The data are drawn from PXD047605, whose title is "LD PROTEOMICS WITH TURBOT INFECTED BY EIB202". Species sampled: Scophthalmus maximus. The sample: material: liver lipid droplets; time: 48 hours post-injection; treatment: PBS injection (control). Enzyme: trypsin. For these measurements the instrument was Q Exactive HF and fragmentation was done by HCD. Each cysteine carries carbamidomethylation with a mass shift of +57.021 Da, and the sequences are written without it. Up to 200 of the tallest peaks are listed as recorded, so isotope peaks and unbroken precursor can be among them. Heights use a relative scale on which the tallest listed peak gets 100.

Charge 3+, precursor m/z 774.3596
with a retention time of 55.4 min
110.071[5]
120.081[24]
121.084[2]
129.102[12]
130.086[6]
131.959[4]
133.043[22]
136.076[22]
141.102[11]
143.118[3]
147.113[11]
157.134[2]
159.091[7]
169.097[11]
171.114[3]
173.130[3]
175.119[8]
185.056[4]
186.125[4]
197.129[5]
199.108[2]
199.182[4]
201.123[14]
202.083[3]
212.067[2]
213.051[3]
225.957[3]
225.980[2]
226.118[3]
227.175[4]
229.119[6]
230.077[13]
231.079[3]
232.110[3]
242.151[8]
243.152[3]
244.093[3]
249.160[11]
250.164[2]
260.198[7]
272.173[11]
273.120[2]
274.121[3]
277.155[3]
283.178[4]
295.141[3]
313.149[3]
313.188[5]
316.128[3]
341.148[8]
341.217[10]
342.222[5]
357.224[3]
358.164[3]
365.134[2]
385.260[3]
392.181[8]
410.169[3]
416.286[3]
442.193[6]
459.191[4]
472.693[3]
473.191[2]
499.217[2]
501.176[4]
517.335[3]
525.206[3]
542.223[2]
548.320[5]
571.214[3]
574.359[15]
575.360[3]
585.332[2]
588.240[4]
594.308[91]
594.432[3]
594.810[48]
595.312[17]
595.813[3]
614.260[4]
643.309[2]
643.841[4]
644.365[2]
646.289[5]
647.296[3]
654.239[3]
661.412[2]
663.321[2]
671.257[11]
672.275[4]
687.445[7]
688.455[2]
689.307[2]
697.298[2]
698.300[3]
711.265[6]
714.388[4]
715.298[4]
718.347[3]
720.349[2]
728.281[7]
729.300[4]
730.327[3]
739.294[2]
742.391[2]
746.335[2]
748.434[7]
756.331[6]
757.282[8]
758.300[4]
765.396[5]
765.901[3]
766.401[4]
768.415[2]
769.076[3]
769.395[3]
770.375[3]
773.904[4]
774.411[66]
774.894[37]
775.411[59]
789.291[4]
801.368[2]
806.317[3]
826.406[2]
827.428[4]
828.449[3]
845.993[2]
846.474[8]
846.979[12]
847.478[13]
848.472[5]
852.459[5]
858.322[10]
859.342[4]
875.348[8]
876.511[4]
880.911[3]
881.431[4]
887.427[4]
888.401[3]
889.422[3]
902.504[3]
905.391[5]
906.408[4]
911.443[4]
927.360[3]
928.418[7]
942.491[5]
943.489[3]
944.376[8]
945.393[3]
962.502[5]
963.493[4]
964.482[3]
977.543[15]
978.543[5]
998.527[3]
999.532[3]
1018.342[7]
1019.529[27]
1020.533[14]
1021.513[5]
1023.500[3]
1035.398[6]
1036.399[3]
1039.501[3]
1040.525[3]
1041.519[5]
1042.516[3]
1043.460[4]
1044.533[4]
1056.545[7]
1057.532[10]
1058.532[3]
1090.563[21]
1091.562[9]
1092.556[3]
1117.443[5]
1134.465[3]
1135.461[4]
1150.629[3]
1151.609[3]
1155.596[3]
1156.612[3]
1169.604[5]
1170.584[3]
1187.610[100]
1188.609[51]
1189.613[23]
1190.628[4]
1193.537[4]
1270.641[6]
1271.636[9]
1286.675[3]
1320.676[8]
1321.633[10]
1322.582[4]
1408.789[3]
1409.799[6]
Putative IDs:
- DNPTNEGFCVPAGDCLGTGVLK (confidence 99%)
Calculated monoisotopic mass: 2320.0464 Da
Error: +4.6 ppm
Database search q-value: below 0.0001
Labelled peaks: 120.081 [imm F] | 121.084 [imm F M+1] | 129.102 [y1-H2O] | 130.086 [y1-NH3] | 133.043 [imm C(cam)] | 141.102 [internal PA-CO] | 143.118 [internal LG-CO] | 147.113 [y1] | 169.097 [internal PA] | 171.114 [internal LG] | 197.129 [internal VP] | 199.108 [internal PT] | 202.083 [a2] | 212.067 [b2-H2O] | 213.051 [b2-NH3] | 226.118 [internal PAG] | 230.077 [b2] | 231.079 [b2 M+1] | 244.093 [internal NE] | 260.198 [y2] | 274.121 [internal CL] | 295.141 [internal NPT-H2O] | 313.149 [internal NPT] | 341.148 [internal PAGD] | 410.169 [b4-H2O] | 416.286 [y4] | 442.193 [internal PTNE] | 499.217 [internal PTNEG] | 501.176 [internal PAGDC] | 517.335 [y5] | 542.223 [b5] | 574.359 [y6] | 575.360 [y6 M+1] | 594.308 [y12²⁺] | 594.810 [y12²⁺ M+1] | 595.312 [y12²⁺ M+2] | 595.813 [y12²⁺ M+3] | 614.260 [internal PAGDCL] | 643.841 [y13²⁺] | 654.239 [b6-NH3] | 671.257 [b6] | 687.445 [y7] | 711.265 [b7-NH3] | 728.281 [b7] | 858.322 [b8-NH3] | 875.348 [b8] | 881.431 [y17-H2O²⁺] | 962.502 [y9] | 1018.342 [b9-NH3] | 1019.529 [y10] | 1020.533 [y10 M+1] | 1035.398 [b9] | 1036.399 [b9 M+1] | 1090.563 [y11] | 1091.562 [y11 M+1] | 1117.443 [b10-NH3] | 1134.465 [b10] | 1135.461 [b10 M+1] | 1169.604 [y12-H2O] | 1170.584 [y12-NH3] | 1187.610 [y12] | 1188.609 [y12 M+1] | 1189.613 [y12 M+2] | 1286.675 [y13]